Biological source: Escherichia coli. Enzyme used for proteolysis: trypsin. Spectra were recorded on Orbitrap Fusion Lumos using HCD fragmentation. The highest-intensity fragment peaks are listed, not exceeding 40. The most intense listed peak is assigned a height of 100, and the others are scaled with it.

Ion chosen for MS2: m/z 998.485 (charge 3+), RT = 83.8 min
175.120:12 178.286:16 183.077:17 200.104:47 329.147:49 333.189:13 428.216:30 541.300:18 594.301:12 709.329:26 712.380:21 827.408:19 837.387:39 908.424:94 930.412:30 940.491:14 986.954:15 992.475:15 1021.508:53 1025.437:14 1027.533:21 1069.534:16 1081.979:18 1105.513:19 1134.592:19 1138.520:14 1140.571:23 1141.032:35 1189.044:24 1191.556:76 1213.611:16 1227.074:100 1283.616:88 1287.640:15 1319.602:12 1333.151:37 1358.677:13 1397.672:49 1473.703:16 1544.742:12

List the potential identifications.
AQEVLATANEVADHADAFAELDYNIFR (prob. 0.99)

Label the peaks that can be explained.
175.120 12 y1
178.286 16 ?
183.077 17 b2-NH3
200.104 47 b2
329.147 49 b3
333.189 13 ?
428.216 30 b4
541.300 18 b5
594.301 12 ?
709.329 26 ?
712.380 21 y5
827.408 19 y6
837.387 39 ?
908.424 94 ?
930.412 30 ?
940.491 14 y7
986.954 15 ?
992.475 15 precursor-H2O(3+)
1021.508 53 ?
1025.437 14 ?
1027.533 21 ?
1069.534 16 y8
1081.979 18 ?
1105.513 19 y19(2+)
1134.592 19 ?
1138.520 14 ?
1140.571 23 y9
1141.032 35 y20(2+)
1189.044 24 ?
1191.556 76 y21(2+)
1213.611 16 ?
1227.074 100 y22(2+)
1283.616 88 y23(2+)
1287.640 15 y10
1319.602 12 ?
1333.151 37 y24(2+)
1358.677 13 y11
1397.672 49 y25(2+)
1473.703 16 y12
1544.742 12 y13

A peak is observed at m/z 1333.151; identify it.
m/z: 1333.151 | Ion: y24(2+) | Description: the last 24 residues (VLATANEVADHADAFAELDYNIFR), charge 2+

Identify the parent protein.
Fatty acid metabolism regulator protein (fadR, P0A8V8), residues 124 to 150.